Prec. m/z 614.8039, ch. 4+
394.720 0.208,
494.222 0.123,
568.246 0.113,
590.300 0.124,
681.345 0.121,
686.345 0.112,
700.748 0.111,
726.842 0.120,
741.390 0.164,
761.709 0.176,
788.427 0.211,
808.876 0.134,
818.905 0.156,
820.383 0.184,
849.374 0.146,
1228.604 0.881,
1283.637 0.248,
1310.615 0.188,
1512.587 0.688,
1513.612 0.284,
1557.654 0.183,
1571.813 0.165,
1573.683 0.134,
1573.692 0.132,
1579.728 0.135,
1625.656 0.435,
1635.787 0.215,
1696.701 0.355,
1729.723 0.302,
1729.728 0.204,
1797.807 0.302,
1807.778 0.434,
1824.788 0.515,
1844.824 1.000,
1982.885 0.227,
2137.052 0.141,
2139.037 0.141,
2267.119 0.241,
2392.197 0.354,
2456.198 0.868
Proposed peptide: TAENKFEALAAHDAM(ox)VESHGALK (confidence 0.90)
Modifications: oxidation on M15
Elemental formula: C105H166N30O36S
Calculated monoisotopic mass: 2455.1802 Da
Precursor error: +2.6 ppm
Explained intensity: 39%
Source protein: Fumarate hydratase class II (fumC, A0A3M7LEN2)
Location: 260-282
Precursor neutral mass: 2455.186 Da
What each peak is:
726.842,y14++
741.390,y7
808.876,b15++
818.905,y16++
820.383,b7
1228.604,prec++
1283.637,b12
1310.615,y12
1844.824,b17
2137.052,y20-H2O
2267.119,y21-NH3
2456.198,prec

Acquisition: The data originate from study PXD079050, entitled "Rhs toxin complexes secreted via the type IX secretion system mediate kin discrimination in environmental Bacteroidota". The sample was obtained from Chryseobacterium nematophagum. Recorded for this sample: material: culture supernatant (secreted proteins); time: overnight culture; extract: TCA precipitation. Proteolysis was carried out with trypsin. Mass spectrometer used: timsTOF HT.